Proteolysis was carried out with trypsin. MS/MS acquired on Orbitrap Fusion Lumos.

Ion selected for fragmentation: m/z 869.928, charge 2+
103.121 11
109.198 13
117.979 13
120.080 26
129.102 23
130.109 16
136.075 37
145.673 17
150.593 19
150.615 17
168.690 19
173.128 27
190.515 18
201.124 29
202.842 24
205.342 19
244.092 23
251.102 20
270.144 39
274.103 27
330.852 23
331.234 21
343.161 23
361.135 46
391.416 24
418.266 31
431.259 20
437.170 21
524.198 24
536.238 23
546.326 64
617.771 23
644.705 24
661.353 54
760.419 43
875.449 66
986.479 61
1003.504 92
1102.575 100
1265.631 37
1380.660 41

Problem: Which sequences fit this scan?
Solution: ISSADYVQDVDQSALK
Reliability: firm
Other contenders: none

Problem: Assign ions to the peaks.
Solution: y(1)-H2O (129.10) | imm Y (136.08) | a(2) (173.13) | b(2) (201.12) | int(QD) (244.09) | b(3)-H2O (270.14) | int(SAD) (274.10) | y(3) (331.23) | int(VQD) (343.16) | int(SSAD) (361.14) | y(4) (418.27) | int(SADY) (437.17) | y(5) (546.33) | y(6) (661.35) | y(7) (760.42) | y(8) (875.45) | y(9)-NH3 (986.48) | y(9) (1003.50) | y(10) (1102.58) | y(11) (1265.63) | y(12) (1380.66)

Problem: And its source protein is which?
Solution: Hemin-binding protein (CTM58_03705, A0A2M8TTK8), residues 123 to 138; it is shared, with other genes numbering 12.

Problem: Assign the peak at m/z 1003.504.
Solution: m/z 1003.504 represents y(9), namely the last 9 residues (QDVDQSALK), charge 1+.